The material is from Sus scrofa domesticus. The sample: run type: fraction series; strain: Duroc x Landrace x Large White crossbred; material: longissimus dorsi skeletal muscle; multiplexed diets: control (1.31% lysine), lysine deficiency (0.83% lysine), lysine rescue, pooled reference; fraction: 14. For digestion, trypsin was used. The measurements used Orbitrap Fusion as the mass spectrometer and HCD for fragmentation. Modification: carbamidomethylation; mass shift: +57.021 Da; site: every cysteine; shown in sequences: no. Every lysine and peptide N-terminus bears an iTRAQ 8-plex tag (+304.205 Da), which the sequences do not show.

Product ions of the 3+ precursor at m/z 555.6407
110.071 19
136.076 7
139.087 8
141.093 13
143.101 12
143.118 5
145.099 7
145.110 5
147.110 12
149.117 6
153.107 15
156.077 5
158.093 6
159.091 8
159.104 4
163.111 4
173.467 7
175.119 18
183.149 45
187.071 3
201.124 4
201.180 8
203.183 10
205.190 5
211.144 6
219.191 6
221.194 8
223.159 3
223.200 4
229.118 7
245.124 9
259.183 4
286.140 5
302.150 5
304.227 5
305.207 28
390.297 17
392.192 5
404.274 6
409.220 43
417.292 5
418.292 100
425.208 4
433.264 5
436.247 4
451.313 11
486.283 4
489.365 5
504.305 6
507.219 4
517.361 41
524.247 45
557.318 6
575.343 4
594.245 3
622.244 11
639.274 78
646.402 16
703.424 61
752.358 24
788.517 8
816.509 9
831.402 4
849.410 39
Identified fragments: 175.119 (y1+ +R); 409.220 (y3+ +FS); 524.247 (y4+ +D); 639.274 (y5+ +N(+0.98)); 752.358 (y6+ +I); 849.410 (y7+ +P); 425.208 (y7++); 418.292 (b1+ +I); 517.361 (b2+ +V); 646.402 (b3+ +E); 703.424 (b4+ +G); 816.509 (b5+ +L); 158.093 (y1-NH3+); 245.124 (y2-NH3+); 392.192 (y3-NH3+); 507.219 (y4-NH3+); 622.244 (y5-NH3+); 831.402 (y7-H2O+); 489.365 (a2+); 788.517 (a5+); 183.149 (internal LP-CO); 187.071 (internal EG); 201.124 (internal VE-CO); 211.144 (internal LP); 229.118 (internal VE); 286.140 (internal VEG)
Best hit: IVEGLPIN(+0.98)DFSR
Probability correct: 0.99
Theoretical neutral mass: 1663.9088 Da; Precursor mass error: -5.1 ppm; Cleavages seen: 10 of 11; Observed mass: 1663.900 Da; Residues the ladder does not order: F10-S11